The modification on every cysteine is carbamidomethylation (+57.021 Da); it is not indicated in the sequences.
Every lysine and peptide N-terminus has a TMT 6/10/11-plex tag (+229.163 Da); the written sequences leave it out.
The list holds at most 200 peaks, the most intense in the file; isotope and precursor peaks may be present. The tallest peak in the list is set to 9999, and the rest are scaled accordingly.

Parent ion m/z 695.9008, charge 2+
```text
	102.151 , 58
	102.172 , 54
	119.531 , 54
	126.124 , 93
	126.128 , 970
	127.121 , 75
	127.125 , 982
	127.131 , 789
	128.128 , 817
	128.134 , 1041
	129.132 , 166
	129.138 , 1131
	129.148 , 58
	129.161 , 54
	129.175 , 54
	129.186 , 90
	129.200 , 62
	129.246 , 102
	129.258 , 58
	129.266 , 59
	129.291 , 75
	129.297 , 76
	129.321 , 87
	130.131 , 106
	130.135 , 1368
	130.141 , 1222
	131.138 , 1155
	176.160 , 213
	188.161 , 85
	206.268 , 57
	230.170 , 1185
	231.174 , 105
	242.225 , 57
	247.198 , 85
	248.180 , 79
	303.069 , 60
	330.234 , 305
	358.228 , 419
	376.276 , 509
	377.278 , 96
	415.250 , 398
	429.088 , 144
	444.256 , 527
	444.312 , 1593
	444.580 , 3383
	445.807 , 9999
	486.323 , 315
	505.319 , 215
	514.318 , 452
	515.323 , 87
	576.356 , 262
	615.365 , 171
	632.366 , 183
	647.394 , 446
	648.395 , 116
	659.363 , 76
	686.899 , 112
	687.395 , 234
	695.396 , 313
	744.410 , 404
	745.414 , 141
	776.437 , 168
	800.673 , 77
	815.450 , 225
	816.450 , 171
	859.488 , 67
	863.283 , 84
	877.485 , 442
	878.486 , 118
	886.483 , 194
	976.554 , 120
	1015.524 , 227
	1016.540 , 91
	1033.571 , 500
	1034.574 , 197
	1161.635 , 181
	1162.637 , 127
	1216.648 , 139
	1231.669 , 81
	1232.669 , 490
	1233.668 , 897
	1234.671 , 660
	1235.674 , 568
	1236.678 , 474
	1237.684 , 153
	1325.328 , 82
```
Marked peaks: 130.135 [reporter]; 130.141 [reporter]; 230.170 [cleaved tag]; 131.138 [reporter]; 129.138 [reporter]; 128.134 [reporter]; 127.125 [reporter]; 126.128 [reporter]; 128.128 [reporter]; 127.131 [reporter]; 376.276 [y_1+]; 1033.571 [y_8+]; 514.318 [b_3+]; 647.394 [y_4+]; 877.485 [y_6+]; 358.228 [b_1+]; 744.410 [b_5+]; 415.250 [b_2+]; 486.323 [a_3+]; 330.234 [a_1+]; 576.356 [y_3+]; 687.395 [p-NH3++]; 1015.524 [b_8+]; 815.450 [b_6+]; 505.319 [y_2+]; 1034.574 [y_8+ isotope]; 886.483 [b_7+]; 615.365 [b_4+]; 816.450 [b_6+ isotope]; 776.437 [y_5+]; 129.132 [reporter]; 745.414 [b_5+ isotope]; 976.554 [y_7+]; 878.486 [y_6+ isotope]; 648.395 [y_4+ isotope]; 686.899 [p-H2O++]; 130.131 [reporter]; 231.174 [cleaved tag isotope]; 377.278 [y_1+ isotope]; 126.124 [reporter]; 1016.540 [y_8-NH3+]; 515.323 [b_3+ isotope]; 127.121 [reporter]
Match: QGVTEAAEK
Chance of being right: 99%
Modifications: only the fixed ones | Chemical formula: C54[13C]8H105N13[15N]2O20 | Precursor mass error: +0.1 ppm | Share of listed intensity explained: 46% | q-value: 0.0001 | Neutral mass: 1389.787 Da | Order not shown by the fragments: none

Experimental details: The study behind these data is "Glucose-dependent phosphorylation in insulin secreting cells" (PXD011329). Source species: Rattus norvegicus. Experimental condition: strain: INS-1E; material: cell lysate; medium: Krebs-Ringer bicarbonate HEPES buffer; multiplexed conditions: high glucose 16.7 mM and low glucose 2.5 mM at 5, 30 and 60 min. Proteins were cut into peptides with trypsin. MS used: LTQ Orbitrap Elite.